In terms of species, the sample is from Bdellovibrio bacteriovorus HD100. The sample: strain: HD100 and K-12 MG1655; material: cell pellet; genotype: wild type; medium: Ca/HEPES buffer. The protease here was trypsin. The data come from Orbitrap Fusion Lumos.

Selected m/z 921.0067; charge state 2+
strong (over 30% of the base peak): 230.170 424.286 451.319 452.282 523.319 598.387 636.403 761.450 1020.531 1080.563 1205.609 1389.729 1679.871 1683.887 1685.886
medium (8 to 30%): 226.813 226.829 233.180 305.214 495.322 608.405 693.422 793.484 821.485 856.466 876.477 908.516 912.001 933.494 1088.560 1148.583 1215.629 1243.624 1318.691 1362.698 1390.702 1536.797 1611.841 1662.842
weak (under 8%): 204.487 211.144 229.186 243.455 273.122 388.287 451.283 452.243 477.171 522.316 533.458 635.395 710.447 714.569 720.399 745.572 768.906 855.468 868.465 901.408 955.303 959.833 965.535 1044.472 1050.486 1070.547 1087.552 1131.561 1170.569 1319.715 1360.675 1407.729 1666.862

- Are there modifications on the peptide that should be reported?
  Yes (a TMTpro tag on the N-terminus and a TMTpro tag on K11).

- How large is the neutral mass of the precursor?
  The calculation (m/z − 1.00728) × 2 returns 1839.999 Da.

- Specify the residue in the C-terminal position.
  Lysine [K].

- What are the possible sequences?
  1. [TMTpro]-FAIGQSGDYFK[TMTpro] (0.99)

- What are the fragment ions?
    305.214 cleaved tag
  424.286 a1
  451.319 y1
  452.282 b1
  495.322 a2
  523.319 b2
  598.387 y2
  608.405 a3
  636.403 b3
  693.422 b4
  761.450 y3
  793.484 a5
  821.485 b5
  876.477 y4
  908.516 b6
  912.001 precursor-H2O++
  933.494 y5
  965.535 b7
  1020.531 y6
  1080.563 b8
  1131.561 y7-NH3
  1148.583 y7
  1205.609 y8
  1215.629 a9
  1243.624 b9
  1318.691 y9
  1362.698 a10
  1389.729 y10
  1390.702 b10

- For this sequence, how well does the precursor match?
  Calculated m/z: 921.0081; error: -1.5 ppm.

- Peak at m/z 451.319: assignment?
  m/z 451.319 represents y1, namely the last residue (K), charge 1+.